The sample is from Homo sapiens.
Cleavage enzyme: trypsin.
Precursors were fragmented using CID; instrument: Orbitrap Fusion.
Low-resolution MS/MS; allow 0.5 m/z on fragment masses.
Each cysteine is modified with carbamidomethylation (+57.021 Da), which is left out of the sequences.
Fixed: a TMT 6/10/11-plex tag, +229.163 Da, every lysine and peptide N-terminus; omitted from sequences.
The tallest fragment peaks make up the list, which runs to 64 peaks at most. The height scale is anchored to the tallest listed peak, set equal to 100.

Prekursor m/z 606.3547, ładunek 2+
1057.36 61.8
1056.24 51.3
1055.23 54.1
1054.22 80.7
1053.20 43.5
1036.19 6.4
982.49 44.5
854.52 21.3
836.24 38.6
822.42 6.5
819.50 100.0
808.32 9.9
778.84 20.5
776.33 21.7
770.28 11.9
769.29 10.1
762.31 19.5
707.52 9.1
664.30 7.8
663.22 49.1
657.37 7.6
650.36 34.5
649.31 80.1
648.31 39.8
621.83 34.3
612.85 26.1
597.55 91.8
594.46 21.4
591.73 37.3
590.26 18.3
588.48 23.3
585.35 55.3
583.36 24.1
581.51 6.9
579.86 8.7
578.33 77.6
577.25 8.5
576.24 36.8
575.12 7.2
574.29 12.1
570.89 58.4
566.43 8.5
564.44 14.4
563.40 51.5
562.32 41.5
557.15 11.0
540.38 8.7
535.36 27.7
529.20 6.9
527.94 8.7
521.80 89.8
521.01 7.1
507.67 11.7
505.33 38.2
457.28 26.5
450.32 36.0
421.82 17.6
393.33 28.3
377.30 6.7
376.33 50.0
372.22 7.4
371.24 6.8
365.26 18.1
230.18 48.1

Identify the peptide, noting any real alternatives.
YGISGEK (very high)

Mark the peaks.
y1 at 376.33 | y2 at 505.33 | y3 at 562.32 | y4 at 649.31 | y6 at 819.50 | b1 at 393.33 | b2 at 450.32 | b3 at 563.40 | b5 at 707.52 | a1 at 365.26 | a3 at 535.36 | parent-H2O++ at 597.55 | y1 iso1 at 377.30 | b3 iso1 at 564.44

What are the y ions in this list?
y1, y2, y3, y4 and y6.

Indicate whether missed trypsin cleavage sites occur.
Count: 0.

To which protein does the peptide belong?
Chloride channel CLIC-like protein 1 (CLCC1, Q96S66), residues 46 to 52.